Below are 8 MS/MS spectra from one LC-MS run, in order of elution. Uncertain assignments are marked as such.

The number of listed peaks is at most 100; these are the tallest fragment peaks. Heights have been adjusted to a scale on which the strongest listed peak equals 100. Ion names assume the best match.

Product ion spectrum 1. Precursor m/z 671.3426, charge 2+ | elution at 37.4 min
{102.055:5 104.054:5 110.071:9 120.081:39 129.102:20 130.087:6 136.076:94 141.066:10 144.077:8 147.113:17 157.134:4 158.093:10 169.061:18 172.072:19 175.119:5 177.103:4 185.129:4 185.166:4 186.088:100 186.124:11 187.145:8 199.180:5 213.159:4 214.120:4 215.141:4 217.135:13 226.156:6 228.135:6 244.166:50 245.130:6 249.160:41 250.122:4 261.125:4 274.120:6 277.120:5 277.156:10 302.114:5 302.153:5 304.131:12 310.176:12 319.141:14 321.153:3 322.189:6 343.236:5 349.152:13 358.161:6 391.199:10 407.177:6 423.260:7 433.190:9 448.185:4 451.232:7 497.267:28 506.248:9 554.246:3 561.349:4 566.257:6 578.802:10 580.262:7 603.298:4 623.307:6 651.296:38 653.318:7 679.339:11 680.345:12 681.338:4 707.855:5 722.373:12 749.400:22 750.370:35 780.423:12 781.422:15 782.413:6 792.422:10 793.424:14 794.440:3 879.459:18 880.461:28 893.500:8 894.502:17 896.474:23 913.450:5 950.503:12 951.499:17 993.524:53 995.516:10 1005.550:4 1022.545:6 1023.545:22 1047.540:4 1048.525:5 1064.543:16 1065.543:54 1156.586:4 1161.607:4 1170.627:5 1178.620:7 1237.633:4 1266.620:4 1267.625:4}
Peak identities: 186.09 = b(2) | 136.08 = Imm-Y | 993.52 = y(9) | 244.17 = y(2) | 120.08 = Imm-F | 651.30 = int PFGMFA | 497.27 = y(9)(2+) | 896.47 = y(8) | 749.40 = y(7) | 129.10 = y(1)-H2O | 169.06 = b(2)-NH3 | 147.11 = y(1) | 349.15 = b(3) | 578.80 = y(10)(2+) | 158.09 = a(2) | 433.19 = int PFGM | 580.26 = int PFGMF | 226.16 = y(2)-H2O | 407.18 = int GMFA | 130.09 = y(1)-NH3 | 343.24 = y(3) | 104.05 = Imm-M | 302.15 = int PFG | 1156.59 = y(10) | 321.15 = a(3)
Peptide: ANYPFGMFAVPK - 99%
Mods: none | Elemental formula: C65H92N14O15S | Measured neutral mass: 1340.671 Da | Stretches of unproven order: A1-N2, G6-A9

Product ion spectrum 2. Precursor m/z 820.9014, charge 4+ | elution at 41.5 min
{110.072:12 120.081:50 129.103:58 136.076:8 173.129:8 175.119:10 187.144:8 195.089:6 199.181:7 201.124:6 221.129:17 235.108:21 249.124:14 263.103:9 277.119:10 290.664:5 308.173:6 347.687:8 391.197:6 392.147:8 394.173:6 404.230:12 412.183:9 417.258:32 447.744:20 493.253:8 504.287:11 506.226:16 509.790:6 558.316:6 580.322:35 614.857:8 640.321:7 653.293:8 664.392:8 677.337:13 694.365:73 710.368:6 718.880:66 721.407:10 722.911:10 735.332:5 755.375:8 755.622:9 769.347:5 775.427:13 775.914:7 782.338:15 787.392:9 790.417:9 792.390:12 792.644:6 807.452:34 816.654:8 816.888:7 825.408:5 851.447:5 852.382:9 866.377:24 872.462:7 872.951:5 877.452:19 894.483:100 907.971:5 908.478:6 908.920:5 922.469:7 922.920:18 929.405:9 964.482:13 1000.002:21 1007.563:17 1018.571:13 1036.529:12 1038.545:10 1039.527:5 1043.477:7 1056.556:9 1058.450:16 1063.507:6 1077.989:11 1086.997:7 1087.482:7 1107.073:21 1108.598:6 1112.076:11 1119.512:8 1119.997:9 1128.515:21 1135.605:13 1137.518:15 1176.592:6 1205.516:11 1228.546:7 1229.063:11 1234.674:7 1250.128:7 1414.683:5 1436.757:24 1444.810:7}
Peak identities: 894.48 = y(8) | 694.37 = y(6) | 718.88 = y(14)(2+) | 120.08 = Imm-F | 580.32 = y(5) | 807.45 = y(7) | 417.26 = y(4) | 1436.76 = y(14) | 866.38 = b(14)(2+) | 1128.52 = b(20)-H2O(2+) | 235.11 = a(2) | 447.74 = y(8)(2+) | 877.45 = y(8)-NH3 | 922.92 = b(15)(2+) | 1007.56 = y(9) | 1058.45 = b(8) | 506.23 = b(4) | 782.34 = b(6) | 1137.52 = b(20)(2+) | 249.12 = int FE-CO | 775.43 = y(15)(2+) | 677.34 = y(6)-NH3 | 110.07 = Imm-H | 404.23 = y(7)(2+) | 1112.08 = y(21)(2+) | 1205.52 = b(9) | 1229.06 = b(22)-NH3(2+) | 504.29 = y(9)(2+) | 1077.99 = b(19)-H2O(2+) | 175.12 = y(1) | 1038.55 = y(20)(2+) | 277.12 = int FE | 755.62 = y(27)(4+) iso1 | 929.41 = b(7) | 790.42 = y(7)-NH3 | 263.10 = b(2) | 347.69 = y(6)(2+) | 392.15 = int DFE | 136.08 = Imm-Y | 173.13 = int IS-CO | 653.29 = b(5) | 755.38 = y(27)(4+) | 1087.00 = b(19)(2+) | 872.46 = y(17)(2+) | 1043.48 = b(18)(2+) | 1250.13 = y(23)(2+) | 1176.59 = y(22)(2+) | 201.12 = int IS | 908.48 = y(18)(2+) iso1 | 308.17 = int GHI | 391.20 = b(3) | 710.37 = y(14)-NH3(2+) | 290.66 = y(5)(2+) | 907.97 = y(18)(2+)
Peptide: DFKDFEFEFFNAGHIPGSSTISLNYGGKR - 99%
Mods: none | Elemental formula: C151H214N38O45 | Measured neutral mass: 3279.576 Da | Stretches of unproven order: D1-F2, F10-N11, G13-H14, P16-S18, G26-K28
Looks chimeric with: GHKIEGVPSLPLVVNAEFESLVK, 3+, precursor 821.46. Ions: 195.09 = b(2) | 1018.57 = b(10) | 1036.53 = y(9) | 1135.61 = y(10) | 1234.67 = y(11) | 1444.81 = y(13)

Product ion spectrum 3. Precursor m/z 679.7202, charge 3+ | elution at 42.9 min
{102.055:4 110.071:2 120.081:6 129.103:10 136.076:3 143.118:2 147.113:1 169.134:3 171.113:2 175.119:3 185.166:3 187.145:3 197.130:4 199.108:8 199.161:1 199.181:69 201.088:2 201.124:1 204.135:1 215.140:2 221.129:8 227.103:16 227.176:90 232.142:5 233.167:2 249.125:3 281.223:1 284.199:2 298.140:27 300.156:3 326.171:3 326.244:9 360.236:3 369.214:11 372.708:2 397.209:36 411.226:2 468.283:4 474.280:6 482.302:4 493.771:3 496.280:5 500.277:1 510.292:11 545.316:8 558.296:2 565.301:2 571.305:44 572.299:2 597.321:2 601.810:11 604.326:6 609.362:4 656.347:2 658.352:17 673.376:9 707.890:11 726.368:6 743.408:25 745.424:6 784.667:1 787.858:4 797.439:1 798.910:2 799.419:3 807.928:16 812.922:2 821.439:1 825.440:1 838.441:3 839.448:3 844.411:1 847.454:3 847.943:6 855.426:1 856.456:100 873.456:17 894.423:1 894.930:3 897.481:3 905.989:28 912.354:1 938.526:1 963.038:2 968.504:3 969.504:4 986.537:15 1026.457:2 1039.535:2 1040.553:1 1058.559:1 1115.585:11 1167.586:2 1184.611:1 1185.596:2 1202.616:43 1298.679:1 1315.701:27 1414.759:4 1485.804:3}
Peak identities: 856.46 = y(16)(2+) | 227.18 = b(2) | 199.18 = a(2) | 571.31 = y(16)(3+) | 1202.62 = y(11) | 397.21 = int VPEA | 905.99 = y(17)(2+) | 298.14 = int PEA | 1315.70 = y(12) | 743.41 = y(14)(2+) | 658.35 = y(12)(2+) | 873.46 = y(8) | 227.10 = int PE | 807.93 = y(15)(2+) | 986.54 = y(9) | 510.29 = int PEAVI | 707.89 = y(13)(2+) | 1115.59 = y(10) | 601.81 = y(11)(2+) | 326.24 = b(3) | 673.38 = y(6) | 199.11 = int PE-CO | 545.32 = y(5) | 604.33 = y(17)(3+) | 474.28 = y(4) | 847.94 = y(16)-NH3(2+) | 232.14 = y(2) | 1414.76 = y(13) | 102.06 = Imm-E | 197.13 = int VP | 847.45 = y(16)-H2O(2+) | 1485.80 = y(14) | 493.77 = y(9)(2+) | 169.13 = int VP-CO | 897.48 = y(17)-NH3(2+) | 175.12 = y(1) | 360.24 = y(3) | 326.17 = int VPE | 799.42 = y(15)-NH3(2+) | 300.16 = int EAV | 1185.60 = y(11)-NH3 | 558.30 = y(10)(2+) | 143.12 = int AV-CO | 171.11 = int AV | 201.09 = int EA | 372.71 = y(7)(2+) | 284.20 = int AVI | 656.35 = y(6)-NH3 | 1298.68 = y(12)-NH3 | 201.12 = int IS | 1184.61 = y(11)-H2O
Peptide: IIVPEAVISELEAQANKGR - 99%
Mods: none | Elemental formula: C89H153N25O29 | Measured neutral mass: 2036.139 Da | Stretches of unproven order: none

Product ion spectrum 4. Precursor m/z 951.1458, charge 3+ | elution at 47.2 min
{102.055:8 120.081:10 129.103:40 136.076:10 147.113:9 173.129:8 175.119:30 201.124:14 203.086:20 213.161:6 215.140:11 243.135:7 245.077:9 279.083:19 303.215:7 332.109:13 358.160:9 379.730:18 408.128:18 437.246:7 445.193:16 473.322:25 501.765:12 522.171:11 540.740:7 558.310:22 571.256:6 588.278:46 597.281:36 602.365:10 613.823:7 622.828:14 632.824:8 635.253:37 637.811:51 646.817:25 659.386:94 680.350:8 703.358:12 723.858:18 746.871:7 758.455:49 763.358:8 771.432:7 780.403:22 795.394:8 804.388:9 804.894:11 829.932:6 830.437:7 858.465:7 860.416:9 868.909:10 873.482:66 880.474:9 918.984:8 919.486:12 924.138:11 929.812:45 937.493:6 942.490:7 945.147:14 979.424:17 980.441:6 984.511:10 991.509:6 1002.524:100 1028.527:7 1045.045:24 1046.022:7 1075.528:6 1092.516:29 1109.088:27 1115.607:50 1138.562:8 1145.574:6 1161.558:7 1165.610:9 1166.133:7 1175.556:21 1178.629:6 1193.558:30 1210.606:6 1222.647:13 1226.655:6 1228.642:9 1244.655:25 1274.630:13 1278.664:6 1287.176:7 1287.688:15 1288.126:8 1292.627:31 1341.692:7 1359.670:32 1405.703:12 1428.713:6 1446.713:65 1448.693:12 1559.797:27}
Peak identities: 1002.52 = y(9) | 659.39 = y(6) | 873.48 = y(8) | 1446.71 = y(13) | 637.81 = b(11)-H2O(2+) | 1115.61 = y(10) | 758.46 = y(7) | 588.28 = b(10)-H2O(2+) | 929.81 = prec-CH4SO(3+) | 635.25 = b(5) | 597.28 = b(10)(2+) | 1359.67 = y(12) | 1292.63 = b(11) | 1193.56 = b(10) | 175.12 = y(1) | 1092.52 = b(9) | 1559.80 = y(14) | 1109.09 = y(20)(2+) | 646.82 = b(11)(2+) | 1244.66 = y(11) | 473.32 = y(4) | 1045.05 = y(19)(2+) | 558.31 = y(10)(2+) | 780.40 = y(14)(2+) | 1175.56 = b(10)-H2O | 279.08 = b(2) | 723.86 = y(13)(2+) | 379.73 = y(7)(2+) | 408.13 = b(3) | 979.42 = b(8) | 445.19 = int LSDE | 1287.69 = y(23)(2+) iso1 | 945.15 = prec-H2O(3+) | 622.83 = y(11)(2+) | 201.12 = int TV | 1274.63 = b(11)-H2O | 332.11 = int SDE | 1222.65 = y(22)(2+) | 703.36 = b(12)(2+) | 1405.70 = b(12) | 501.77 = y(9)(2+) | 215.14 = int IT | 522.17 = b(4) | 804.89 = b(14)(2+) iso1 | 602.37 = y(5) | 868.91 = b(15)(2+) | 984.51 = y(9)-H2O | 245.08 = int DE | 358.16 = int DEL | 804.39 = b(14)(2+) | 680.35 = y(12)(2+) | 795.39 = b(14)-H2O(2+) | 173.13 = int TV-CO | 763.36 = b(6) | 102.06 = Imm-E | 303.22 = y(2) | 830.44 = y(15)(2+) iso1 | 1287.18 = y(23)(2+) | 613.82 = y(11)-H2O(2+) | 243.14 = int EI | 746.87 = b(13)(2+) | 437.25 = y(8)(2+) | 1226.66 = y(11)-H2O | 829.93 = y(15)(2+) | 213.16 = int VL | 1428.71 = y(13)-H2O | 571.26 = b(5)-CH4SO | 1278.66 = y(23)-NH3(2+)
Peptide: MM(ox)ENLKSEITVLSDELEDVGEGLKR - 50%; alternatively M(ox)MENLKSEITVLSDELEDVGEGLKR - 45%
Too few site-determining ions to place the modification firmly.
Measured neutral mass: 2850.416 Da

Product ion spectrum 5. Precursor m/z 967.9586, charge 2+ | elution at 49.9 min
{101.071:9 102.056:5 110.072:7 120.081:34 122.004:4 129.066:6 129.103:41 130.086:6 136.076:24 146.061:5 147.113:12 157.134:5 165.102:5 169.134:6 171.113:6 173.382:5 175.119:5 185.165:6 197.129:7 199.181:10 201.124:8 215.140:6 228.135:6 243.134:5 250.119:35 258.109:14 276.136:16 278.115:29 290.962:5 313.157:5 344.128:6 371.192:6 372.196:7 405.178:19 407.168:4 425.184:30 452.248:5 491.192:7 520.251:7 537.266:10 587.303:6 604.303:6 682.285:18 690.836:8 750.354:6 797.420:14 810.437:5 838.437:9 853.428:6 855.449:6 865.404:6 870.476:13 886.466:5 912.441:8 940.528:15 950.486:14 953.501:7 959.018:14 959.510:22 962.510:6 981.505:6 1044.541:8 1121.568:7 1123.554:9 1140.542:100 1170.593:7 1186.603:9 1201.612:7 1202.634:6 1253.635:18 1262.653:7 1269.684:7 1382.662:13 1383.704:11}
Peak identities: 1140.54 = y(9) | 129.10 = y(1)-H2O | 250.12 = a(2) | 120.08 = Imm-F | 425.18 = b(3) | 278.12 = b(2) | 136.08 = Imm-Y | 405.18 = int FQE | 682.29 = b(5) | 1253.64 = y(10) | 276.14 = int FQ | 797.42 = y(6) | 258.11 = int QE | 1382.66 = y(11) | 147.11 = y(1) | 537.27 = y(4) | 101.07 = Imm-Q | 912.44 = y(7) | 215.14 = int EI-CO | 130.09 = y(1)-NH3 | 228.14 = int LN | 371.19 = int QEI | 344.13 = int PMD | 102.06 = Imm-E | 243.13 = int EI | 407.17 = b(3)-H2O
Peptide: NYFQEIPMDFLNFEK - 99%
Mods: none | Elemental formula: C91H127N19O26S | Measured neutral mass: 1933.903 Da | Stretches of unproven order: N1-Y2, P7-M8, F10-L11, N12-E14

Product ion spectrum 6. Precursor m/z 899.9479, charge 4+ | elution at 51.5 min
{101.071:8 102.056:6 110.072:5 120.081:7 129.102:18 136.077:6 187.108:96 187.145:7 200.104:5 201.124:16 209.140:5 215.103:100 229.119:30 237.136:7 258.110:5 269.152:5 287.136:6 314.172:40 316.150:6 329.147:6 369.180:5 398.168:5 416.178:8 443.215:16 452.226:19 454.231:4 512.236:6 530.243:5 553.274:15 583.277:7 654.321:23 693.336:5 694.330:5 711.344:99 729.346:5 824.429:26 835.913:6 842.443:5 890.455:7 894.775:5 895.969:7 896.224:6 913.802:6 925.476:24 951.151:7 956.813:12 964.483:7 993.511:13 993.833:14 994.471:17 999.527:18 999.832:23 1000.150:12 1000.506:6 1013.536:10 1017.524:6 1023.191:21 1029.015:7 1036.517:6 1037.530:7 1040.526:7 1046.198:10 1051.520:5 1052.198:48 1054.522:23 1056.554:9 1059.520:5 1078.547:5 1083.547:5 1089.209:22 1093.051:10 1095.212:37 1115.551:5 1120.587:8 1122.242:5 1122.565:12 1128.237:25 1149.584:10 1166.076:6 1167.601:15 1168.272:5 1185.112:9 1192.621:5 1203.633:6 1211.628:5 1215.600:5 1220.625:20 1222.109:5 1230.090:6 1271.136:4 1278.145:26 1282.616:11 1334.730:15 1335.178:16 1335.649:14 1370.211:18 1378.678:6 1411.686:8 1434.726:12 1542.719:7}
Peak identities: 215.10 = b(2) | 711.34 = y(7) | 187.11 = a(2) | 1052.20 = y(30)(3+) | 314.17 = b(3) | 1095.21 = y(31)(3+) | 229.12 = int VE | 1278.15 = y(24)(2+) | 824.43 = y(8) | 1128.24 = y(32)(3+) | 925.48 = y(9) | 654.32 = y(6) | 1054.52 = y(10) | 1023.19 = y(29)(3+) | 1220.63 = y(23)(2+) | 452.23 = y(4) | 1370.21 = y(26)(2+) | 443.22 = b(4) | 201.12 = int VE-CO | 1167.60 = y(11) | 553.27 = y(5) | 956.81 = y(27)(3+) | 1122.57 = b(32)(3+) | 1434.73 = y(27)(2+) | 1282.62 = y(12) | 1093.05 = y(20)(2+) | 1149.58 = y(21)(2+) | 1185.11 = y(22)(2+) | 416.18 = int ESAQ | 1411.69 = y(13) | 101.07 = Imm-Q | 1029.02 = y(19)(2+) | 583.28 = b(6)-H2O | 964.48 = y(18)(2+) | 1542.72 = y(14) | 329.15 = int AQE | 316.15 = int VES | 512.24 = b(5)-H2O | 102.06 = Imm-E | 1378.68 = b(26)-NH3(2+) | 1036.52 = y(10)-H2O | 136.08 = Imm-Y | 913.80 = y(26)(3+) | 287.14 = int SAQ | 835.91 = y(15)(2+) | 729.35 = b(7) | 694.33 = y(7)-NH3 | 530.24 = b(5) | 1215.60 = b(23)(2+) | 1211.63 = y(23)-H2O(2+) | 258.11 = int QE | 693.34 = y(7)-H2O | 200.10 = int AQ | 454.23 = y(9)-H2O(2+)
Peptide: DVVESAQEALDAALKESGLKMEDIETIGTTGYGR - 99%
Mods: none | Elemental formula: C152H250N40O58S | Measured neutral mass: 3595.762 Da | Stretches of unproven order: D1-V2, A6-Q7, A9-L10, S17-L19, G31-Y32, G33-R34

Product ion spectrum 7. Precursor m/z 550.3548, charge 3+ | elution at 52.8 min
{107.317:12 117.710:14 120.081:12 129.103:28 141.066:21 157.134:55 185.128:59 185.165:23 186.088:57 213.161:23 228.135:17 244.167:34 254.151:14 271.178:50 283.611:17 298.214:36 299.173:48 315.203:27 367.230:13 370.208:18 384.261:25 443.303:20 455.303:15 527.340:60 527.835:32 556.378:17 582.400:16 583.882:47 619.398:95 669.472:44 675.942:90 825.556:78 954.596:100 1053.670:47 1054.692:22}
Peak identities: 954.60 = y(9) | 619.40 = y(12)(2+) | 675.94 = y(13)(2+) | 825.56 = y(8) | 527.34 = y(10)(2+) | 185.13 = int AL | 186.09 = b(3) | 157.13 = int AL-CO | 271.18 = a(4) | 299.17 = b(4) | 583.88 = y(11)(2+) | 1053.67 = y(10) | 669.47 = y(6) | 298.21 = int ALL | 244.17 = y(2) | 129.10 = y(1)-H2O | 315.20 = y(3) | 213.16 = int LV | 185.17 = int LV-CO | 443.30 = y(4) | 556.38 = y(5)
Peptide: GGALLALVEGVLLKAPK - 99%
Mods: none | Elemental formula: C77H137N19O20 | Measured neutral mass: 1648.043 Da | Stretches of unproven order: G1-A3, G10-V11, P16-K17

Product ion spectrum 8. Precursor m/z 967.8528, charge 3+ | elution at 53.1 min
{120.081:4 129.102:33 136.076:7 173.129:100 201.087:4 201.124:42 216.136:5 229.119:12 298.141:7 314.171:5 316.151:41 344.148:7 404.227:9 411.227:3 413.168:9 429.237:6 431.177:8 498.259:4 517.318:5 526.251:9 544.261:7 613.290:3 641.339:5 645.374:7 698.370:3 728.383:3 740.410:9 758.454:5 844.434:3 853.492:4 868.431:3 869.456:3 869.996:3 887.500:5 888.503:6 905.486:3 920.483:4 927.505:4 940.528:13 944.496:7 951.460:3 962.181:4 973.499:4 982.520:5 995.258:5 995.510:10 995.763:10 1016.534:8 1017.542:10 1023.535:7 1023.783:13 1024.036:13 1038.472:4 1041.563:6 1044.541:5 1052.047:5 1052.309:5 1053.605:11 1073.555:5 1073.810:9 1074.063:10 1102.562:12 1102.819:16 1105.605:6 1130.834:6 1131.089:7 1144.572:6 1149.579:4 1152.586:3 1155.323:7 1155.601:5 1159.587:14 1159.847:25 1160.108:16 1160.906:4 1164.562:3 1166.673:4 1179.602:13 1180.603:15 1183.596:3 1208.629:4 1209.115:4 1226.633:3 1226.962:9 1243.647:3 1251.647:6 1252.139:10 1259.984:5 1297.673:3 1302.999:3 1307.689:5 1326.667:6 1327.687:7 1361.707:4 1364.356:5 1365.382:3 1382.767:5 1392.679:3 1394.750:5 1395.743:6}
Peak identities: 940.53 = y(8) | 1053.61 = y(9) | 740.41 = y(6) | 1131.09 = b(20)(2+) | 1382.77 = y(12) | 641.34 = y(5) | 1307.69 = b(23)(2+) | 853.49 = y(7) | 120.08 = Imm-F | 1166.67 = y(10) | 962.18 = prec-NH3(3+) | 868.43 = b(15)(2+) | 1164.56 = b(10)
Peptide: TSFDELKEVDNLKSEILSIVSHELR - 90%
Mods: none | Elemental formula: C127H209N33O44 | Measured neutral mass: 2900.537 Da | Stretches of unproven order: T1-D10, N11-K13, S14-E15, S21-E23, L24-R25

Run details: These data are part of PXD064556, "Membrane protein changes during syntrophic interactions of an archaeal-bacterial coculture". Species in the dataset: Nitratidesulfovibrio vulgaris str. Hildenborough and Methanococcus maripaludis S2. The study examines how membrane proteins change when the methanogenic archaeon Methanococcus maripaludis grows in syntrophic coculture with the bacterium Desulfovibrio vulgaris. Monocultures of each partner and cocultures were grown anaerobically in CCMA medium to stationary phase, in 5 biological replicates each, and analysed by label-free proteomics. Experimental condition: treatment: monoculture; material: whole cells; medium: CCMA medium, anaerobic, 37 °C; time: stationary phase. Digestion: trypsin. Peptides were fragmented with HCD and the spectra were recorded on Orbitrap Exploris 480.